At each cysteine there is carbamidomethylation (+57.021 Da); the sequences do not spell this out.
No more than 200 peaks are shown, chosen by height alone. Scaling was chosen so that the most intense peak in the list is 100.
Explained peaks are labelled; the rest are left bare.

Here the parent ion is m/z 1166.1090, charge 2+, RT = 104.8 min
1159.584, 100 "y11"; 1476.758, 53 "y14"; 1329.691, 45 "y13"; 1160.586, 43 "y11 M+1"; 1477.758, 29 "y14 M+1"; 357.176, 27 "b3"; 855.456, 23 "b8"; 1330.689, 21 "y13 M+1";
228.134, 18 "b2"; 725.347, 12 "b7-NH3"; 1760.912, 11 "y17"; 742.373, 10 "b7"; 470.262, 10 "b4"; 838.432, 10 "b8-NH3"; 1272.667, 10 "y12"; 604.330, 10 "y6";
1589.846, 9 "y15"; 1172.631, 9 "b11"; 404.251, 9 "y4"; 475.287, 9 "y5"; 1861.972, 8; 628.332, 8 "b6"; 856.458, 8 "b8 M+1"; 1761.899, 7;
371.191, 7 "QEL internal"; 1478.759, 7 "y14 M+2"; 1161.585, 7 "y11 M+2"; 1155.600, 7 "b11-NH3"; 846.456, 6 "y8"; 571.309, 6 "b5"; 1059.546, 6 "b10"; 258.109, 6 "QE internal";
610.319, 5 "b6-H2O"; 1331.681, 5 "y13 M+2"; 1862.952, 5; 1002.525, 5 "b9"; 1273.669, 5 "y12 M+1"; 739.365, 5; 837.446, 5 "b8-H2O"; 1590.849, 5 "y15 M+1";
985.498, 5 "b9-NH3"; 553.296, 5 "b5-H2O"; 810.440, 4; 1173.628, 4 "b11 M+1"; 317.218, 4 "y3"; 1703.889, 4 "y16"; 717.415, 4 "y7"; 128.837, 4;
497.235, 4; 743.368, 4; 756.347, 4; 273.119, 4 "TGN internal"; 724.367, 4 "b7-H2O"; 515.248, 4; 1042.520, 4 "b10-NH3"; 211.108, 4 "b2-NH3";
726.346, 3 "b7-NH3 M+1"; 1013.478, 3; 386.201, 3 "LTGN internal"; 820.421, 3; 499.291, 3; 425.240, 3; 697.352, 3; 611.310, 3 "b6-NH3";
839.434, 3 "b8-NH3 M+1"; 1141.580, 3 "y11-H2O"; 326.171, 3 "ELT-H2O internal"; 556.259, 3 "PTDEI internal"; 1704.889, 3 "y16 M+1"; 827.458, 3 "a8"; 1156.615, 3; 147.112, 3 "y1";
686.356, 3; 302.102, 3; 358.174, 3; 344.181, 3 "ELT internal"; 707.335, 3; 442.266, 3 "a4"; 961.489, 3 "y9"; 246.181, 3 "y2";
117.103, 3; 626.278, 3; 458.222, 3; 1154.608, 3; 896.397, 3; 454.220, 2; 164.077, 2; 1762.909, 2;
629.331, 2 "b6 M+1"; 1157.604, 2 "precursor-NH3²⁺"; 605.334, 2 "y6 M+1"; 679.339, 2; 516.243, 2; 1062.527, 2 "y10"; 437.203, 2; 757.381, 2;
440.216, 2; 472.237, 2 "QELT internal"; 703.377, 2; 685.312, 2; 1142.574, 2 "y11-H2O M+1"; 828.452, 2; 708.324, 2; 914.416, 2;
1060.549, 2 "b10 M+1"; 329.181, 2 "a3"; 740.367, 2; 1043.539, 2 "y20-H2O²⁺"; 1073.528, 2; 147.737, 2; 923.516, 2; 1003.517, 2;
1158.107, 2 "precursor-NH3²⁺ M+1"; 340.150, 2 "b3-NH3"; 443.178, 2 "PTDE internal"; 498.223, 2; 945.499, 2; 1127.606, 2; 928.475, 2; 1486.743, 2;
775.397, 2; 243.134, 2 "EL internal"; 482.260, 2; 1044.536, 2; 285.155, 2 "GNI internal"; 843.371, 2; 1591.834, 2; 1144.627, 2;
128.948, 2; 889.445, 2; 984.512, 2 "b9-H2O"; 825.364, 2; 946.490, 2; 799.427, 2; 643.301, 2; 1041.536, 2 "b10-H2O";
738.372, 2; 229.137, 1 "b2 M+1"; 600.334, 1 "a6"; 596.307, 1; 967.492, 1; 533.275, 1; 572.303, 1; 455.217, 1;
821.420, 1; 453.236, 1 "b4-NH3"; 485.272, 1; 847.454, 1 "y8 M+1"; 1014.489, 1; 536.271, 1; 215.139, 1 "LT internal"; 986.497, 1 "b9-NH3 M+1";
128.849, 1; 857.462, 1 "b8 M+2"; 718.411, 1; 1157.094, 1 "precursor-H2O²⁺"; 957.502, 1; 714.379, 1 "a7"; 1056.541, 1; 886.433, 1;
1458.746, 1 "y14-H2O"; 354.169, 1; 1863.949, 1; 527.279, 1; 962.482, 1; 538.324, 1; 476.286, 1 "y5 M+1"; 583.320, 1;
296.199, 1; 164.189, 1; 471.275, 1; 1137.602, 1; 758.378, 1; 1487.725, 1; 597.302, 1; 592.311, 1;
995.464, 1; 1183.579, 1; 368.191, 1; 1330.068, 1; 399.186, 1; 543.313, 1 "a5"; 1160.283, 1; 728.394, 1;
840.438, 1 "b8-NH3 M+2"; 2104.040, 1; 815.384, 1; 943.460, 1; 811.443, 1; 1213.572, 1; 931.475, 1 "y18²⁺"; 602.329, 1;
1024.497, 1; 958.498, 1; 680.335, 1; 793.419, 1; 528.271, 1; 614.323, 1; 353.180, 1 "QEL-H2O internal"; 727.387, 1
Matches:
* VQELTGNIFGLPTDEIEASAVK [99%]
Calculated monoisotopic mass: 2330.2006 Da; Bonds covered: 20 of 21; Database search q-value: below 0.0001; Observed mass: 2330.203 Da; Order not fixed by the main ion series: V1-Q2

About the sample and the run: Source organism: Arabidopsis thaliana. Sample conditions: strain: Columbia-0; genotype: wild type. Digestion: trypsin. Data were collected with HCD fragmentation on Q Exactive HF.